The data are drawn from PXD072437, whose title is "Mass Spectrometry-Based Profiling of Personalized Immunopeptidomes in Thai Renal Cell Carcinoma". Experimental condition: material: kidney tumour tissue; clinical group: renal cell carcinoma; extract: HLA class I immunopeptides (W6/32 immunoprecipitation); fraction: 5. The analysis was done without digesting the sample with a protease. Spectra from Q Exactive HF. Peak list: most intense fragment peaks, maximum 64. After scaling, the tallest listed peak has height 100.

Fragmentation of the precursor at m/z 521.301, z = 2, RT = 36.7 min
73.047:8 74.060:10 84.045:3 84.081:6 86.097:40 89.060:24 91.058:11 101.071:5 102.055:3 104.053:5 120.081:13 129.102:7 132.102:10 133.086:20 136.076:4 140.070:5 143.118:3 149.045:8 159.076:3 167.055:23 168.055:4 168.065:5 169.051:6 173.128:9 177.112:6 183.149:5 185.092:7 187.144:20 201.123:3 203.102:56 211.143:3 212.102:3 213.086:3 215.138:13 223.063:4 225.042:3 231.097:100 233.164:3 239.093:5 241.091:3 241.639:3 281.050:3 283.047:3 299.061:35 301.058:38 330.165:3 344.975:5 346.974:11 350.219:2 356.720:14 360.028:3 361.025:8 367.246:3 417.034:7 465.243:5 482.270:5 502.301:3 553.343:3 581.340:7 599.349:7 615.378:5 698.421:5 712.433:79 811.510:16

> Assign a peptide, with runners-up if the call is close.
TEVPLRDVL 98%

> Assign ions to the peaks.
74.060 -> a1, 84.045 -> imm(E-H2O), 86.097 -> imm(L/I), 102.055 -> imm(E), 132.102 -> y1, 183.149 -> internal PL-CO, 203.102 -> a2, 211.143 -> internal PL, 213.086 -> b2-H2O, 231.097 -> b2, 330.165 -> b3, 356.720 -> y6²⁺, 367.246 -> internal PLR, 482.270 -> internal PLRD, 502.301 -> y4, 581.340 -> internal PLRDV, 615.378 -> y5, 712.433 -> y6

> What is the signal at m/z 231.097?
m/z 231.097 is identified as b2, representing the first 2 residues (TE), charge 1+.

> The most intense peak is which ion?
Ion: b2. m/z: 231.097. Corresponds to the first 2 residues (TE), charge 1+.

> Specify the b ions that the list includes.
b2 and b3.